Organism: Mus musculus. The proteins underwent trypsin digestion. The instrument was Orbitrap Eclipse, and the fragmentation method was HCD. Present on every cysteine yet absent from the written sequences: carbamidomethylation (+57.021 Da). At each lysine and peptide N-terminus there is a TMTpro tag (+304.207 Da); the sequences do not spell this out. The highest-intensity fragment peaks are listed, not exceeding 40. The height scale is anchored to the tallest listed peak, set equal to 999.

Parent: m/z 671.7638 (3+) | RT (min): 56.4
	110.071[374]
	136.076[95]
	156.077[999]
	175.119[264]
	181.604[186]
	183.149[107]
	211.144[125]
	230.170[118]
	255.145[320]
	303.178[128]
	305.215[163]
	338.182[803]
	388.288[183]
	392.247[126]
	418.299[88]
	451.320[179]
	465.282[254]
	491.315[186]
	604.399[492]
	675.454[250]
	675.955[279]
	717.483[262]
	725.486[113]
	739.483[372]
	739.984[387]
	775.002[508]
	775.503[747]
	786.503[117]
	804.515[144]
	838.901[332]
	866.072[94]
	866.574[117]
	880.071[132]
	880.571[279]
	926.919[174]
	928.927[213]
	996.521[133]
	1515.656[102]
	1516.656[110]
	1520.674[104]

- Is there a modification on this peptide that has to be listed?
  Nope.

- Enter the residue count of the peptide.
  Number of residues: 13.

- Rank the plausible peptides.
  SVLISLKQAPLVH
Chance of being right: 0.99

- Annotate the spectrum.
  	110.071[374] immonium H
	136.076[95] unassigned
	156.077[999] y1
	175.119[264] unassigned
	181.604[186] unassigned
	183.149[107] int PL-CO
	211.144[125] int PL
	230.170[118] unassigned
	255.145[320] y2
	303.178[128] unassigned
	305.215[163] cleaved tag
	338.182[803] unassigned
	388.288[183] unassigned
	392.247[126] b1
	418.299[88] unassigned
	451.320[179] unassigned
	465.282[254] y4
	491.315[186] b2
	604.399[492] b3
	675.454[250] b7++
	675.955[279] b7++ M+1
	717.483[262] b4
	725.486[113] unassigned
	739.483[372] b8++
	739.984[387] b8++ M+1
	775.002[508] b9++
	775.503[747] b9++ M+1
	786.503[117] b5-H2O
	804.515[144] b5
	838.901[332] unassigned
	866.072[94] unassigned
	866.574[117] unassigned
	880.071[132] b11++
	880.571[279] b11++ M+1
	926.919[174] unassigned
	928.927[213] unassigned
	996.521[133] unassigned
	1515.656[102] unassigned
	1516.656[110] unassigned
	1520.674[104] unassigned

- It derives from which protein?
  Clathrin light chain A (Clta, O08585), residues 223 to 235.

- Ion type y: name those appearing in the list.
  y1, y2 and y4.

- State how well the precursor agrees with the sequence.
  Referenced to the computed m/z of 671.7621, the error is +2.6 ppm.